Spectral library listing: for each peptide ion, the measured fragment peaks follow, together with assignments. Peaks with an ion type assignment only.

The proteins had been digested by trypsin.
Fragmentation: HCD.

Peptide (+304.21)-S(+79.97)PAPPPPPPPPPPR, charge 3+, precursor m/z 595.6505
(167.117 15) [internal PP-CO] (175.118 9) [y1] (195.112 22) [internal PP]
(272.170 5) [y2] (282.167 10) [y5++] (305.213 14) [whole tag]
(330.693 23) [y6++] (352.196 3) [y3-NH3] (369.223 5) [y3]
(379.220 36) [y7++] (427.746 47) [y8++] (466.275 7) [y4]
(471.285 5) [b2-H3PO4] (472.210 4) [b1] (476.272 47) [y9++]
(524.798 32) [y10++] (542.323 38) [b3-H3PO4] (546.302 26) [y5-NH3]
(563.326 17) [y5] (573.324 20) [y11++] (612.305 21) [a3]
(639.375 5) [b4-H3PO4] (640.299 100) [b3] (643.353 4) [y6-NH3]
(660.379 37) [y6] (737.351 4) [b4] (757.431 62) [y7]
(854.483 41) [y8] (951.535 38) [y9] (1048.587 9) [y10]
Certainty: 99%